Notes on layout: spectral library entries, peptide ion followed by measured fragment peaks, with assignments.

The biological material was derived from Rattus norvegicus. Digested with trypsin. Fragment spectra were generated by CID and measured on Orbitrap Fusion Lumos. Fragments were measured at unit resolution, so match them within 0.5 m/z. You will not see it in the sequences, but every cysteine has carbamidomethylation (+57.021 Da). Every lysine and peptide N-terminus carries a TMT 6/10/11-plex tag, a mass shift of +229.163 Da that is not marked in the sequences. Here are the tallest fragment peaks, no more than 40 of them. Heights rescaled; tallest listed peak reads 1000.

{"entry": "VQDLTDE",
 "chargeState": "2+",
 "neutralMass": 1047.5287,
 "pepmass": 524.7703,
 "m_z": [185.0, 217.2, 245.1, 263.1, 329.2, 343.2, 346.1, 364.1, 376.2, 384.7, 393.7, 442.3, 444.8, 451.2, 457.2, 459.1, 477.1, 492.7, 493.8, 501.8, 502.8, 505.4, 506.7, 508.4, 512.4, 514.8, 515.8, 517.0, 544.1, 572.4, 592.2, 673.2, 685.4, 768.4, 786.5, 787.6, 796.4, 867.4, 901.5, 902.5],
 "i": [27, 45, 84, 362, 24, 92, 46, 234, 46, 43, 91, 107, 20, 117, 54, 20, 26, 32, 33, 30, 49, 33, 174, 29, 26, 25, 1000, 34, 28, 42, 42, 29, 495, 20, 855, 26, 31, 24, 593, 29],
 "annotation": ["", "", "y2-H2O", "y2", "b1", "", "y3-H2O", "y3", "", "", "", "", "", "", "b2", "y4-H2O", "y4", "", "", "", "", "", "", "", "", "", "precursor-H2O^2", "", "", "b3", "y5", "", "b4", "b5-H2O", "b5", "b5 M+1", "", "", "b6", "b6 M+1"]}
Certainty: 0.99